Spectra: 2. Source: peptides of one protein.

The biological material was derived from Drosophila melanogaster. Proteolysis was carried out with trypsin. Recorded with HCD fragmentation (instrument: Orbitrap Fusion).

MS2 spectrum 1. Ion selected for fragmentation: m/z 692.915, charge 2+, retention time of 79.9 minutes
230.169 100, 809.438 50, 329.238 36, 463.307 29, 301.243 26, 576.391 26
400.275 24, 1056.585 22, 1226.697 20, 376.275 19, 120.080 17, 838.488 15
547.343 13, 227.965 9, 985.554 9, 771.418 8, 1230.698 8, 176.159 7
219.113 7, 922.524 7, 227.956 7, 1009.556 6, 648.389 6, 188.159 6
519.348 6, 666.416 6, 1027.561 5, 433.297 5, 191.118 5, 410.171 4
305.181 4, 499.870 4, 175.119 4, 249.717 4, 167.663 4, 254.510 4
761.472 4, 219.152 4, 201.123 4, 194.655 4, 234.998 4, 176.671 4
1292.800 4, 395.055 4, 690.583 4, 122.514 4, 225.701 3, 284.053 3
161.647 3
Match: [TMT6plex]-VAFFDISK[TMT6plex] - 99%
Peak identities: 120.08 F immonium, 191.12 internal AF-28, 201.12 internal IS, 219.11 internal AF, 230.17 intact tag, 301.24 a1, 329.24 b1, 376.28 y1, 400.28 b2, 410.17 internal FFD, 463.31 y2, 519.35 a3, 547.34 b3, 576.39 y3, 809.44 b5, 838.49 y5, 922.52 b6, 985.55 y6, 1009.56 b7, 1056.59 y7

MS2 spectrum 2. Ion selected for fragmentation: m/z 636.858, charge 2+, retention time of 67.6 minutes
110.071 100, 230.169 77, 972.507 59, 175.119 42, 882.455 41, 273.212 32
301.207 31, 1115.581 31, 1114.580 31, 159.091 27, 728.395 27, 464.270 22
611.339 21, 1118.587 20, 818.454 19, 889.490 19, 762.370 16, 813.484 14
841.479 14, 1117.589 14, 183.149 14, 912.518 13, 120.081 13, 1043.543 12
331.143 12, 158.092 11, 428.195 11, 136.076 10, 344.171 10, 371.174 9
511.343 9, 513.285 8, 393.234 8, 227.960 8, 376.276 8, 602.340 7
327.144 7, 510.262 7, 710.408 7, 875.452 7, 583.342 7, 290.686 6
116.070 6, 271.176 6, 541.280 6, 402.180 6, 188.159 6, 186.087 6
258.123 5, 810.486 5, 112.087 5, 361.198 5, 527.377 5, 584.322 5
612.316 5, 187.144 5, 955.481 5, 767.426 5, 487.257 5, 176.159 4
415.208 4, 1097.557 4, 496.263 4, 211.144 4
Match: [TMT6plex]-APIC[Carbamidomethyl]GLAWR - 99%
Peak identities: 112.09 R-17 immonium, 158.09 y1-17, 159.09 W immonium, 175.12 y1, 230.17 intact tag, 273.21 a1, 301.21 b1, 331.14 internal IC[Carbamidomethyl]G, 344.17 y2-17, 361.20 y2, 371.17 internal PIC[Carbamidomethyl], 402.18 internal C[Carbamidomethyl]GLA, 415.21 y3-17, 428.20 internal PIC[Carbamidomethyl]G, 511.34 b3, 541.28 internal PIC[Carbamidomethyl]GL, 602.34 y5, 612.32 internal PIC[Carbamidomethyl]GLA, 728.40 b5, 762.37 y6, 813.48 a6, 841.48 b6, 875.45 y7, 912.52 b7, 955.48 y8-17, 972.51 y8

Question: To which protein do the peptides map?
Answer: Gem-associated protein 5 (rig, Q86BY9).

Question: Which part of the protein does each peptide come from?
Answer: APICGLAWR (208-216), VAFFDISK (592-599).

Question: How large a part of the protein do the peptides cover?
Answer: Coverage by residue: 17 of 1235 (1%).